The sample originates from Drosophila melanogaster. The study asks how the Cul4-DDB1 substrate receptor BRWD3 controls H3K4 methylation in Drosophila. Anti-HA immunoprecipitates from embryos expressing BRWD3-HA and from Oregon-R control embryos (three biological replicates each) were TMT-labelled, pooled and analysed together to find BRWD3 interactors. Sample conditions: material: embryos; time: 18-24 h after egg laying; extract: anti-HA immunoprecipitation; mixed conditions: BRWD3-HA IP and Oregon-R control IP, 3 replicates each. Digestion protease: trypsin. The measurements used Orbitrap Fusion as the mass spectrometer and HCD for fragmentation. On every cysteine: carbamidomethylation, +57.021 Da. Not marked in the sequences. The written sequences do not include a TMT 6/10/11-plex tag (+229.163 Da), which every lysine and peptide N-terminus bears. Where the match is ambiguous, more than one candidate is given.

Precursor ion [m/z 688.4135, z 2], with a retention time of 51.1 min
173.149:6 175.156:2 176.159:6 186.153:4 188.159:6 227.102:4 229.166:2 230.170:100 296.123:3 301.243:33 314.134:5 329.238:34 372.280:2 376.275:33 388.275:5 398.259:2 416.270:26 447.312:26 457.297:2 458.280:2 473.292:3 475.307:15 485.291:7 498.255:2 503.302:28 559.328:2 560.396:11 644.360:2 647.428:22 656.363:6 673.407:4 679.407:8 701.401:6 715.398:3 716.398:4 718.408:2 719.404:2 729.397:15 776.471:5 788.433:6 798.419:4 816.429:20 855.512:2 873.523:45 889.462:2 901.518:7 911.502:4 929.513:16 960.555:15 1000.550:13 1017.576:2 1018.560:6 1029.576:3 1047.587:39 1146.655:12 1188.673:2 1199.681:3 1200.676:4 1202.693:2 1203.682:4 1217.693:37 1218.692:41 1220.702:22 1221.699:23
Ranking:
1) VSSPESLAK [99%]
Modified residues: only the fixed ones | Precursor mass error: +0.0 ppm | Explained intensity: 72% | Bonds covered: 8 of 8 | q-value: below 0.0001 | Source protein: acetyl-CoA C-acyltransferase (Mtpbeta, O77466) | Species: Drosophila melanogaster | Precursor neutral mass: 1374.812 Da
Assignments:
- 227.102: PE internal
- 230.170: tag ion
- 296.123: SPE-H2O internal
- 301.243: a1
- 314.134: SPE internal
- 329.238: b1
- 376.275: y1
- 388.275: a2
- 398.259: b2-H2O
- 416.270: b2
- 447.312: y2
- 475.307: a3
- 485.291: b3-H2O
- 498.255: PESLA internal
- 503.302: b3
- 560.396: y3
- 647.428: y4
- 679.407: parent-H2O++
- 701.401: a5
- 729.397: b5
- 776.471: y5
- 788.433: a6
- 798.419: b6-H2O
- 816.429: b6
- 855.512: y6-H2O
- 873.523: y6
- 901.518: a7
- 911.502: b7-H2O
- 929.513: b7
- 960.555: y7
- 1000.550: b8
- 1029.576: y8-H2O
- 1047.587: y8